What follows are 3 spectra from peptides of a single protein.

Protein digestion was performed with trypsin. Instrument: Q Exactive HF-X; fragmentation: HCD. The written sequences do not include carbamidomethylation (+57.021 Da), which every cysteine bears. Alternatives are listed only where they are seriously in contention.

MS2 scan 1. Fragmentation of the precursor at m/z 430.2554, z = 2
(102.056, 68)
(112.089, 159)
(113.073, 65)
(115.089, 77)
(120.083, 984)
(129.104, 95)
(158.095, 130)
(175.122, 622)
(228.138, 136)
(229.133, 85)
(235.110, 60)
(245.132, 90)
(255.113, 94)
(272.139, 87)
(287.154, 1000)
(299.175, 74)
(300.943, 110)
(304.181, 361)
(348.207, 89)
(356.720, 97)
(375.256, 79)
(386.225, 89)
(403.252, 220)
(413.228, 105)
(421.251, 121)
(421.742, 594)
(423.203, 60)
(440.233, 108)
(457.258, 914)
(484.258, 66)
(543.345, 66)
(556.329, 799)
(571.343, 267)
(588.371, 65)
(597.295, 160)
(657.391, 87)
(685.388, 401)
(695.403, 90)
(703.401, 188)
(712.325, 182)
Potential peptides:
1. FRVPANR | 98%
Annotation: imm R-17 (112.089), imm F (120.083), y1-17 (158.095), y1 (175.122), y4^2 (229.133), y2-17 (272.139), b2-17 (287.154), b2 (304.181), y6-17^2 (348.207), y6^2 (356.720), a3 (375.256), b3-17 (386.225), b3 (403.252), prec-18^2 (421.251), prec-17^2 (421.742), y4-17 (440.233), y4 (457.258), a5 (543.345), y5 (556.329), b5 (571.343), a6 (657.391), b6 (685.388), y6-17 (695.403)

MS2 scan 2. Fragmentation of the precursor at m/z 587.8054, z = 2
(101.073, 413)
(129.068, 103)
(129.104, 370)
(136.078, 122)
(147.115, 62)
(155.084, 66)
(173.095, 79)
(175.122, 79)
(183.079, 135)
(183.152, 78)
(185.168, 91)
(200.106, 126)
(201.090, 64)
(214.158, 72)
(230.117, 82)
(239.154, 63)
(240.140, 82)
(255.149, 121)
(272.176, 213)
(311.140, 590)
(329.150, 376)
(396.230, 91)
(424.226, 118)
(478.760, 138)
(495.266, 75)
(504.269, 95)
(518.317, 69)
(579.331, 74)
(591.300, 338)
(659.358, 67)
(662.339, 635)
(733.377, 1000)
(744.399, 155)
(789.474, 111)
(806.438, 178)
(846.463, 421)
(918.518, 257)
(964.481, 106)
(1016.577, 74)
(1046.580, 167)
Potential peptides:
1. EAQIAASTMPR | 99%
Annotation: imm Q (101.073), a2 (173.095), y1 (175.122), b2-18 (183.079), internal-AQ (200.106), b2 (201.090), internal-AAS (230.117), y2-17 (255.149), y2 (272.176), b3-18 (311.140), b3 (329.150), b4-18 (424.226), y9-18^2 (478.760), b5-18 (495.266), y4 (504.269), y5 (591.300), y6 (662.339), y7 (733.377), y8 (846.463)
Likely co-fragmented peptide: KQETAVFVPR, charge 2, m/z 587.84; its peaks: y4 (518.317), y7 (789.474), y8 (918.518), y9 (1046.580)

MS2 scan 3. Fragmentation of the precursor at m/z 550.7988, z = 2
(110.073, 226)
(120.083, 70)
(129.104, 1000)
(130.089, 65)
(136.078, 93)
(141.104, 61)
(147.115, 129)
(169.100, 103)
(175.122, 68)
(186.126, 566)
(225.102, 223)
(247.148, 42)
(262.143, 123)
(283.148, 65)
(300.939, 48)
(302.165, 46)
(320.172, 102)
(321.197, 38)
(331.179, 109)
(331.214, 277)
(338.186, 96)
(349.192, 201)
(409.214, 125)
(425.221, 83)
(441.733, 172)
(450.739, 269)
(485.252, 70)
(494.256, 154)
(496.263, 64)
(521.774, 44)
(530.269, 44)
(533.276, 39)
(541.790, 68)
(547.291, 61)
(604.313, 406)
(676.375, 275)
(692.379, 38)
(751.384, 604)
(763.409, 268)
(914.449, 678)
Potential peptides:
1. LSHSPAVFDK | 99%
Annotation: imm H (110.073), imm F (120.083), y1-18 (129.104), y1-17 (130.089), y1 (147.115), y2 (262.143), b3-18 (320.172), b3 (338.186), y3 (409.214), b4 (425.221), y8-18^2 (441.733), y8^2 (450.739), y9-18^2 (485.252), y9^2 (494.256), internal-PAVFD (530.269), prec-18^2 (541.790), y6 (676.375), b7 (692.379), y7 (763.409)

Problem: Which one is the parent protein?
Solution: Glutamate--tRNA ligase (gltX, A0A1D2LJ95, Brochothrix thermosphacta).

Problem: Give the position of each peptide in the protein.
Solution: EAQIAASTMPR (123-133), FRVPANR (160-166), LSHSPAVFDK (312-321).

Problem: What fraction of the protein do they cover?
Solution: 28 of 489 residues, which is 6%.